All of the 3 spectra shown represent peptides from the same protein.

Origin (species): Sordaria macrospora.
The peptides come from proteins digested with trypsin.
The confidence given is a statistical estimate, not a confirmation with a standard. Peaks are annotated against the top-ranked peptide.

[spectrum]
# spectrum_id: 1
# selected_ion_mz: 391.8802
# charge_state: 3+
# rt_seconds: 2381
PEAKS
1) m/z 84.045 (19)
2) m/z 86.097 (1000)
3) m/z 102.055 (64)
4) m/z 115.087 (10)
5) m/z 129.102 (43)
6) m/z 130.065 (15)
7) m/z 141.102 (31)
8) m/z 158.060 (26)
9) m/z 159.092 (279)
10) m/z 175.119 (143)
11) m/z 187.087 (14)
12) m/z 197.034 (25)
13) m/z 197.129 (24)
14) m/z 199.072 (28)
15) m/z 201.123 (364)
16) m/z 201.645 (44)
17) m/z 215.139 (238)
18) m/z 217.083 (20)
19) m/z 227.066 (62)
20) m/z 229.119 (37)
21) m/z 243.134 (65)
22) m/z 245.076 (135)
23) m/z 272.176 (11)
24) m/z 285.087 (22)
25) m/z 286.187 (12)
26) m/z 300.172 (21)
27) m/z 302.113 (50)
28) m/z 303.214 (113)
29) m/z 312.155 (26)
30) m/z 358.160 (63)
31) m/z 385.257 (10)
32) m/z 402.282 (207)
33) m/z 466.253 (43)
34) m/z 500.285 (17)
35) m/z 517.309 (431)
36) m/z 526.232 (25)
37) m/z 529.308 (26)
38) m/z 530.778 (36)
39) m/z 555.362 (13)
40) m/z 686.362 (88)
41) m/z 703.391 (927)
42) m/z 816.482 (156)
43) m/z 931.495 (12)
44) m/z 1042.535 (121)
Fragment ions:
y1 +R	175.119
y2 +K	303.214
y3 +V	402.282
y3++	201.645
y4 +D	517.309
y5 +W	703.391
y7 +DI	931.495
y7++	466.253
y8++ +E	530.778
b2 +LE	243.134
b3 +D	358.160
y2-NH3	286.187
y3-NH3	385.257
y4-NH3	500.285
y5-NH3	686.362
y8-H2O	1042.535
a2	215.139
int. DI-CO	201.123
int. ED-CO	217.083
int. ED-H2O	227.066
int. DI	229.119
int. ED	245.076
int. IW-CO	272.176
int. IW	300.172
int. WD	302.113
Imm-E-H2O	84.045
Imm-L/I	86.097
Imm-E	102.055
Imm-W	159.092
Assignment: LEDIWDVKR
Reliability: very strong

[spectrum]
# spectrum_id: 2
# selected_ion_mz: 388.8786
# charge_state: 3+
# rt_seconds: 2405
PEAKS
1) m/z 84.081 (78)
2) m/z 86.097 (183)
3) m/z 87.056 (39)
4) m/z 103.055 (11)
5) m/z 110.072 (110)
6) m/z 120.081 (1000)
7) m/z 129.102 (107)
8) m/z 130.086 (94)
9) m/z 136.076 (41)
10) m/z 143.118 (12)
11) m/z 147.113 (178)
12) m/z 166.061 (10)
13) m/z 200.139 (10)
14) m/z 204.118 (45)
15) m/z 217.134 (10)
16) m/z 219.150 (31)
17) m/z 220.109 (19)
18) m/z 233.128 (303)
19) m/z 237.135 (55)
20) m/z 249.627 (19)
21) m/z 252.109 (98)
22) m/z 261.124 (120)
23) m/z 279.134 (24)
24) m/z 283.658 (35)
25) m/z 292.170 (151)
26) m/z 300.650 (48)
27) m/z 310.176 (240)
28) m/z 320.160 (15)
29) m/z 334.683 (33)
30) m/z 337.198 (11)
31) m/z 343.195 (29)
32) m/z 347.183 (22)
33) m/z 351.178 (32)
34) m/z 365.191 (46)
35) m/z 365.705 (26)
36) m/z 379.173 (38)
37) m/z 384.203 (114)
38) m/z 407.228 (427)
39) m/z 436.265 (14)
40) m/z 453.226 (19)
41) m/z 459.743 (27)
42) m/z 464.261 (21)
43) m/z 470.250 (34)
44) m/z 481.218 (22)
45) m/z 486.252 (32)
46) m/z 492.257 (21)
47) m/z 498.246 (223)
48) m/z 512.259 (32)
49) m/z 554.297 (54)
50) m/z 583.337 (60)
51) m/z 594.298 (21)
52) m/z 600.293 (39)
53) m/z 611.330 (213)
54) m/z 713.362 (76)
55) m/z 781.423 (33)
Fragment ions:
y1 +K	147.113
y2 +Y	310.176
y3 +P	407.228
y3++	204.118
y4 +F	554.297
y6 +NL	781.423
y7++ +H	459.743
b3 +FVH	384.203
b4 +N	498.246
b4++	249.627
b5 +L	611.330
y1-H2O	129.102
y1-NH3	130.086
b4-NH3	481.218
b5-NH3	594.298
a2	219.150
a4	470.250
a5	583.337
int. PY-CO	233.128
int. VH	237.135
int. HN	252.109
int. PY	261.124
int. VHN	351.178
int. HNL	365.191
int. VHNL	464.261
int. HNLF	512.259
Imm-K-NH3	84.081
Imm-L/I	86.097
Imm-N	87.056
Imm-H	110.072
Imm-F	120.081
Imm-Y	136.076
Assignment: FVHNLFPYK
Reliability: very strong

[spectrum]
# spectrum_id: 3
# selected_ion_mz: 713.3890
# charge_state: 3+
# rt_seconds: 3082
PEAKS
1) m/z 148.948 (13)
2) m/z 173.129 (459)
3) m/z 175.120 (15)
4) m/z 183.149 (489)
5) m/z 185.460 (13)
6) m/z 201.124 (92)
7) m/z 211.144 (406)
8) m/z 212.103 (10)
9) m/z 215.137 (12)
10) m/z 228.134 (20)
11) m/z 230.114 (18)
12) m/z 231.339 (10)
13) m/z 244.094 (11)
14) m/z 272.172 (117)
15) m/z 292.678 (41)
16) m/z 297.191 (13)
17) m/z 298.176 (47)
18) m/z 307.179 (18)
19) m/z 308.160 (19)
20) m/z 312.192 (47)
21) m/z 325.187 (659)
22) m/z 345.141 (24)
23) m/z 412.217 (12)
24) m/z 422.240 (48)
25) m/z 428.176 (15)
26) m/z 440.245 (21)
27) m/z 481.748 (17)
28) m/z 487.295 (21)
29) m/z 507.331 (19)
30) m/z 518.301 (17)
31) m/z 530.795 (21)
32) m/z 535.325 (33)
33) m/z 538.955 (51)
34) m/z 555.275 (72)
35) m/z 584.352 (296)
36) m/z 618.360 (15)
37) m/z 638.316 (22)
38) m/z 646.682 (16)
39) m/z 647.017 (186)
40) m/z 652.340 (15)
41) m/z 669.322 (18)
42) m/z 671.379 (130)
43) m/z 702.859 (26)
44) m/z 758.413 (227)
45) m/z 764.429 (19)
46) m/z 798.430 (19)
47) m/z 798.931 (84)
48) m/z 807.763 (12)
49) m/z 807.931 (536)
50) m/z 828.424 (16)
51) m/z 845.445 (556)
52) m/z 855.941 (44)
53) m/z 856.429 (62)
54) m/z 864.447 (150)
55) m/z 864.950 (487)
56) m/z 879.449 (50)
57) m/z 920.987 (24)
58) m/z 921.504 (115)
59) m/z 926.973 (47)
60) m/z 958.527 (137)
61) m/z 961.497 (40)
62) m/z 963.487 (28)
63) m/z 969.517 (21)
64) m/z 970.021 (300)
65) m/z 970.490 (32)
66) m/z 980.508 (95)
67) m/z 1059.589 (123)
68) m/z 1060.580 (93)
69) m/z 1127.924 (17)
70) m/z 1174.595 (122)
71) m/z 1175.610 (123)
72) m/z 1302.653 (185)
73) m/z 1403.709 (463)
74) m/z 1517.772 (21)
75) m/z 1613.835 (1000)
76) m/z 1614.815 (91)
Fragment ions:
y1 +R	175.120
y2 +P	272.172
y4 +SK	487.295
y5 +P	584.352
y5++	292.678
y6 +S	671.379
y7 +S	758.413
y8 +S	845.445
y9 +L	958.527
y10 +T	1059.589
y11 +D	1174.595
y12 +Q	1302.653
y13 +T	1403.709
y15 +PI	1613.835
y16++ +N	864.447
y17++ +L	920.987
y18++ +P	969.517
y18+++	646.682
b2 +SL	201.124
b3 +P	298.176
y8-NH3	828.424
y15-H2O++	798.430
y16-NH3++	855.941
a2	173.129
int. LP-CO	183.149
int. LP	211.144
int. NP	212.103
int. IT	215.137
int. LN	228.134
int. TQ	230.114
int. QD	244.094
int. PIT	312.192
int. PLN	325.187
int. TQD	345.141
int. PLNP	422.240
int. PLNPI	535.325
int. PITQD	555.275
Assignment: SLPLNPITQDTLSSSPSKPR
Reliability: very strong

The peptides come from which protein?
inorganic diphosphatase (SMACR_08112, A0A8S8ZD25).

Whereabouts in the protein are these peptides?
SLPLNPITQDTLSSSPSKPR (112-131), FVHNLFPYK (132-140), LEDIWDVKR (222-230).

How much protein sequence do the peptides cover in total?
Covered residues: 38/391 (10%).